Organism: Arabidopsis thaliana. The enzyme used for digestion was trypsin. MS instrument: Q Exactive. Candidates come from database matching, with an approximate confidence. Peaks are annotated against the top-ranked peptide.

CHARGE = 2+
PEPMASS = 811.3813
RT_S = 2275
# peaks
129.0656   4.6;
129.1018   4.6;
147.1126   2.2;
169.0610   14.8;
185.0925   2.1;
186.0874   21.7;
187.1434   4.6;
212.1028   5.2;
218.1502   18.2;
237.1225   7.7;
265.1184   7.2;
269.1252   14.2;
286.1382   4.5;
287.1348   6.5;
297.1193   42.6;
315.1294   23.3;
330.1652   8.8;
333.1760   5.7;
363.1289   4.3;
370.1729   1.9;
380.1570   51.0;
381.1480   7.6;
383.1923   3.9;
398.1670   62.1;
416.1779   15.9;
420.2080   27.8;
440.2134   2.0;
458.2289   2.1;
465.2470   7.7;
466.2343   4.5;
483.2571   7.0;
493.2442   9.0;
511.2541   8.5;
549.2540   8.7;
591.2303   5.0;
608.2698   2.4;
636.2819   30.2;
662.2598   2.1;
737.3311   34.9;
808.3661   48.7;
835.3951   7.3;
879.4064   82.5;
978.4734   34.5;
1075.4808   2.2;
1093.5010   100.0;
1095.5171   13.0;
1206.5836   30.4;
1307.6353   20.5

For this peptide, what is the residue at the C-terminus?
K, that is, lysine.

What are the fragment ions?
1093.5010 y11 | 879.4064 y9 | 398.1670 b4-H2O | 808.3661 y8 | 297.1193 b3-H2O | 737.3311 y7 | 978.4734 y10 | 1206.5836 y12 | 636.2819 y6 | 420.2080 y4 | 315.1294 b3 | 186.0874 internal-GQ | 1307.6353 y13 | 218.1502 y2 | 416.1779 b4 | 169.0610 b2-H2O | 330.1652 internal-TID | 549.2540 y5 | 511.2541 b5-H2O | 287.1348 a3 | 333.1760 y3 | 129.1018 y1-H2O | 286.1382 internal-DVA | 1075.4808 y11-H2O | 147.1126 y1

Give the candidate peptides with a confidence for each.
#1 EGQTIDVAATSESN(+0.98)AK [99%]